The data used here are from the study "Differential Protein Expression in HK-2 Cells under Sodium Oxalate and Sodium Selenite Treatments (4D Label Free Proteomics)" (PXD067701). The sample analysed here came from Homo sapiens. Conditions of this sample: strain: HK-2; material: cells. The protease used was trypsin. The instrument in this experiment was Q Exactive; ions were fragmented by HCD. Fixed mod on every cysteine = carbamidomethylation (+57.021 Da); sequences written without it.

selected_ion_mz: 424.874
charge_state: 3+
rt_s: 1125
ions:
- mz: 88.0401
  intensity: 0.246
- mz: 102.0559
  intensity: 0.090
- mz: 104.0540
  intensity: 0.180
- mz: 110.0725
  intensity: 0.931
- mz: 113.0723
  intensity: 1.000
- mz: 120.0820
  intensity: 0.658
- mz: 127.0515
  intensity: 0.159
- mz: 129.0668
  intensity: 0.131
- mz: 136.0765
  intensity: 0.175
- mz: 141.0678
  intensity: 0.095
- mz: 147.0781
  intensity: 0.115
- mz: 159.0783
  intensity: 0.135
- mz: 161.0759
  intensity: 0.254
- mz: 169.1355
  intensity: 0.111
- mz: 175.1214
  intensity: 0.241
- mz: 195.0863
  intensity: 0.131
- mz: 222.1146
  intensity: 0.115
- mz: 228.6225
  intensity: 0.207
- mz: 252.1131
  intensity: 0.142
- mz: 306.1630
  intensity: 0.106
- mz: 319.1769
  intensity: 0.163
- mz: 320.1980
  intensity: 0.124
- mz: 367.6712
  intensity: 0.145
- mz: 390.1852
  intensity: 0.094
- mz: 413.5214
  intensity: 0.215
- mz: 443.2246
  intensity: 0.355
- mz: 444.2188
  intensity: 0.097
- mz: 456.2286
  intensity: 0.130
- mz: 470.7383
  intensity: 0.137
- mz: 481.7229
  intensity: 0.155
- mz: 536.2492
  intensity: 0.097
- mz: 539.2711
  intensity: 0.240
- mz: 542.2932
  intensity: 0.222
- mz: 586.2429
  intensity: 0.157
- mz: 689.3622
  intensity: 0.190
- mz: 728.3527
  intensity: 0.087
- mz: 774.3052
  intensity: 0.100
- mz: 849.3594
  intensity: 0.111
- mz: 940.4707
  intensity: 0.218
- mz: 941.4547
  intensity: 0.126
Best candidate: NPVLDYDHGSR - highly likely, 90%
PTMs: none; Elemental formula: C54H81N17O19; Calculated monoisotopic mass: 1271.5895 Da; Matched intensity: 28%; Cleavages seen: 6 of 10; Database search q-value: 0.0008; Protein match: Matrin-3 (MATR3, P43243); Termini: one end was not made by the enzyme
Marked peaks:
* 88.04 = immonium D
* 110.07 = immonium H
* 136.08 = immonium Y
* 175.12 = y1
* 228.62 = y4 2+
* 319.18 = y3
* 367.67 = y6 2+
* 481.72 = y8 2+
* 849.36 = y7